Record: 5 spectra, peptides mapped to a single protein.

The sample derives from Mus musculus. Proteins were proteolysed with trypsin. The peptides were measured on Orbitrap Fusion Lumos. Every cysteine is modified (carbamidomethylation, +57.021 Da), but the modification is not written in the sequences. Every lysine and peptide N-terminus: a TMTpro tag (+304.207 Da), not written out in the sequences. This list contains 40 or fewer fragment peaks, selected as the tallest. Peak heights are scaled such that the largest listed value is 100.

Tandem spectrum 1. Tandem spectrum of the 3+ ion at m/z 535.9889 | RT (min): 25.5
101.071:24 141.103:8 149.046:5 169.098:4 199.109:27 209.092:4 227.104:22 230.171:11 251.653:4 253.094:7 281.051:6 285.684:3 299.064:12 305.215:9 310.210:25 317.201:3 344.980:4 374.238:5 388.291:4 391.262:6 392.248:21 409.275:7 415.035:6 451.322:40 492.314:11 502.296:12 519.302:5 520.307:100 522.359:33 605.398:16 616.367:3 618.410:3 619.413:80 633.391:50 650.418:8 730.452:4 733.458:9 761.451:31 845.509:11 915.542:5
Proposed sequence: SQLQPEPAK
Probability correct: 99%
Runners-up: none found
What each peak is: 101.071: immonium Q, 141.103: int. PA-CO, 169.098: int. PA, 199.109: int. PE-CO, 209.092: int. PE-H2O, 227.104: int. PE, 305.215: whole tag, 310.210: y(3)²⁺, 392.248: b(1), 451.322: y(1), 492.314: a(2), 502.296: b(2)-H2O, 520.307: b(2), 522.359: y(2), 605.398: a(3), 616.367: b(3)-NH3, 619.413: y(3), 633.391: b(3), 730.452: y(4)-H2O, 733.458: a(4), 761.451: b(4), 845.509: y(5)

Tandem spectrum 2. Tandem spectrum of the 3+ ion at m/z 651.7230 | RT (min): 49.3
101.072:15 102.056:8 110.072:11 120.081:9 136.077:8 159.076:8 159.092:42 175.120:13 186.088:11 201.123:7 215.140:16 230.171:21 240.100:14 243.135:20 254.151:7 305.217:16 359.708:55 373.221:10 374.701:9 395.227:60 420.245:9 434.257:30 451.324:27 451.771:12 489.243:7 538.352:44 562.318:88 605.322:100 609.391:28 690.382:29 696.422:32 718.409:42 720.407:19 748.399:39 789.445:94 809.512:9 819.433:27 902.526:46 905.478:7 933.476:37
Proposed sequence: DANIALLELSASK
Probability correct: 99%
Runners-up: none found
What each peak is: 102.056: immonium E, 305.217: whole tag, 420.245: b(1), 451.324: y(1), 538.352: y(2), 605.322: b(3), 609.391: y(3), 696.422: y(4), 718.409: b(4), 789.445: b(5), 809.512: y(5), 902.526: b(6)

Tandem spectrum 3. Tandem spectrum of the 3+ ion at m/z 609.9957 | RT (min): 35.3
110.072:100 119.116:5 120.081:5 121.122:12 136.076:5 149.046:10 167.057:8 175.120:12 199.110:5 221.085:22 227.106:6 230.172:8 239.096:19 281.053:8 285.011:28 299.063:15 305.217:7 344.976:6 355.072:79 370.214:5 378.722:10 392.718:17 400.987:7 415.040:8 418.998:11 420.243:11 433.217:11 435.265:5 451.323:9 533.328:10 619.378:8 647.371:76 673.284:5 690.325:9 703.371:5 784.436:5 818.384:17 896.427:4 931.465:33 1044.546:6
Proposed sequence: DLNHLLQQESGNR
Probability correct: 99%
Runners-up: none found
What each peak is: 110.072: immonium H, 175.120: y(1), 305.217: whole tag, 392.718: b(4)²⁺, 420.243: b(1), 433.217: y(4), 533.328: b(2), 619.378: a(3), 647.371: b(3), 673.284: y(6)-NH3, 690.325: y(6), 784.436: b(4), 818.384: y(7), 931.465: y(8), 1044.546: y(9)

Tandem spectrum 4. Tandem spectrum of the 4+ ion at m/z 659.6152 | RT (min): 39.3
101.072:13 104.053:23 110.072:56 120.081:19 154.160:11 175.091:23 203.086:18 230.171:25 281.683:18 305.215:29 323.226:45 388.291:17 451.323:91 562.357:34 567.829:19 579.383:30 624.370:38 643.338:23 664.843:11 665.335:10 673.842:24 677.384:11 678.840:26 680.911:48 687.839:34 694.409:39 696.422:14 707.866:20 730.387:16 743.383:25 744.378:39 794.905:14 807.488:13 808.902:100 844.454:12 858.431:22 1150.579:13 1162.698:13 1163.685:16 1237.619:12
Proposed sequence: MAEAESQVSHLEVILDQK
Probability correct: 99%
Runners-up: none found
What each peak is: 101.072: immonium Q, 104.053: immonium M, 110.072: immonium H, 281.683: y(2)-NH3²⁺, 305.215: whole tag, 451.323: y(1), 562.357: y(2)-NH3, 579.383: y(2), 677.384: y(3)-NH3, 678.840: b(10)-H2O²⁺, 687.839: b(10)²⁺, 694.409: y(3), 744.378: b(11)²⁺, 807.488: y(4), 808.902: b(12)²⁺, 858.431: b(13)²⁺, 1150.579: b(8), 1237.619: b(9)

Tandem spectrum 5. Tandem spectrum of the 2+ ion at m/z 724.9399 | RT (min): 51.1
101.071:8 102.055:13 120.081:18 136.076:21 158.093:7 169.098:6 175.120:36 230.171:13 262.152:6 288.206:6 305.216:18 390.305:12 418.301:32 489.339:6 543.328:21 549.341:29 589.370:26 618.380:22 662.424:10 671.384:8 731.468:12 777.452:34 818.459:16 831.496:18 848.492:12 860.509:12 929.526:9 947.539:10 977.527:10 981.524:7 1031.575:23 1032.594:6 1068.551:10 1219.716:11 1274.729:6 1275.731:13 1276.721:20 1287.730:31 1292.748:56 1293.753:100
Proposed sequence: IAELESLTLR
Probability correct: 99%
Runners-up: none found
What each peak is: 102.055: immonium E, 158.093: y(1)-NH3, 175.120: y(1), 288.206: y(2), 305.216: whole tag, 390.305: a(1), 418.301: b(1), 489.339: b(2), 589.370: y(5), 618.380: b(3), 731.468: b(4), 831.496: y(7), 860.509: b(5), 929.526: b(6)-H2O, 947.539: b(6), 1031.575: y(9)

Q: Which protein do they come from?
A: ERC protein 2 (Erc2, Q6PH08).

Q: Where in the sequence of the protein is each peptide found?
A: DLNHLLQQESGNR (237-249), MAEAESQVSHLEVILDQK (332-349), SQLQPEPAK (364-372), IAELESLTLR (747-756), DANIALLELSASK (867-879).

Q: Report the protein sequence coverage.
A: 7% of the protein: 63 of 957 residues.